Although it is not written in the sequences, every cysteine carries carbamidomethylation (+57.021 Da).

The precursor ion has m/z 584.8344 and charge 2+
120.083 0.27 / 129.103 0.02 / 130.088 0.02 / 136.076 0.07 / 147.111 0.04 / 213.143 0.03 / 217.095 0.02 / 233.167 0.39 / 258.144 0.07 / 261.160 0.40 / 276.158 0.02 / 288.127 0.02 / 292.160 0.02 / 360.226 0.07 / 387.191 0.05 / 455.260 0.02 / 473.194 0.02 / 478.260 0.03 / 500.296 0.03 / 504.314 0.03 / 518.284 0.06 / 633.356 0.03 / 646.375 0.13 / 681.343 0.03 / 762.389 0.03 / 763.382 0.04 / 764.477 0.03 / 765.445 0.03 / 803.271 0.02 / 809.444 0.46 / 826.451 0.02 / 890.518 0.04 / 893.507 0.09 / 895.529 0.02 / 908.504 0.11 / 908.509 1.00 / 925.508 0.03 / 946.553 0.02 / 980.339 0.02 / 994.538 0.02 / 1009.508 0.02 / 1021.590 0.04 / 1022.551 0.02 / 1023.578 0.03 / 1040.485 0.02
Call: FIVYKIEEK (0.99)
Chemical formula: C57H89N11O15
Theoretical neutral mass: 1167.6540 Da
Explained intensity: 82%
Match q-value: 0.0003
Organism: Cucumis melo
Marked peaks:
imm(F) 120.08
y1-H2O 129.10
y1-NH3 130.09
imm(Y) 136.08
y1 147.11
a2 233.17
y2-H2O 258.14
b2 261.16
y2 276.16
b3 360.23
y3-H2O 387.19
IVYK internal 504.31
y4 518.28
y5 646.38
b6 764.48
y6 809.44
b7 893.51
y7 908.51
y8 1021.59
b8 1022.55

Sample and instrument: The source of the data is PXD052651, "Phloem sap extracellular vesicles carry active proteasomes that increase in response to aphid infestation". Sample source (organism): Cucumis melo var. momordica. Digest: trypsin. Instrument | TripleTOF 5600.